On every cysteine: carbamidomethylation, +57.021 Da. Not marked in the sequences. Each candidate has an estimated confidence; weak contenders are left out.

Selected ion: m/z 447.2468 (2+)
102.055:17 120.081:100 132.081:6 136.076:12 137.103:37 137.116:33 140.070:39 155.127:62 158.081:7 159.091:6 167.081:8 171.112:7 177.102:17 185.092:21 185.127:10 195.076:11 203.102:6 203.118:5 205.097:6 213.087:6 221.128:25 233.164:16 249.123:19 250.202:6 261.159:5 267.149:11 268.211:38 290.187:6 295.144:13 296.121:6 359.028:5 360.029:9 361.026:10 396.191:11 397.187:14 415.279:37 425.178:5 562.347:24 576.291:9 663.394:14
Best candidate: ETTFFLK[+8.0142]
How sure: 0.99
Next best: n/a
Error: +0.5 ppm
Bond coverage: 5 of 6
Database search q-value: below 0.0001
Neutral mass: 892.479 Da
Order not fixed by the main ion series: E1-T2
Labelled peaks: a1 (102.055), Imm-F (120.081), y1-H2O (137.116), y1 (155.127), a2 (203.102), b2-H2O (213.087), int(TF-CO) (221.128), int(FL-CO) (233.164), int(TF) (249.123), y2-H2O (250.202), int(FL) (261.159), int(FF-CO) (267.149), y2 (268.211), int(FF) (295.144), int(TFF) (396.191), y3 (415.279), y4 (562.347), y5 (663.394)

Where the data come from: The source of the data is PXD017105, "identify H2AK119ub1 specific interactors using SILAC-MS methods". In terms of species, the sample is from Homo sapiens. SILAC-labelled 293T nuclear extract; pull-down with biotinylated H2A or H2AK119ub1 mononucleosomes on streptavidin beads; light and heavy eluates combined, in-gel digested; nano-LC-MS/MS on Easy nLC 1000 with Q Exactive. Conditions of this sample: strain: HEK293T; material: nuclear extract pull-down; extract: mononucleosome pull-down, in-gel digest; bait: H2AK119ub1 mononucleosome and unmodified H2A mononucleosome mixed. Digestion: trypsin. The measurements used Q Exactive as the mass spectrometer and HCD for fragmentation.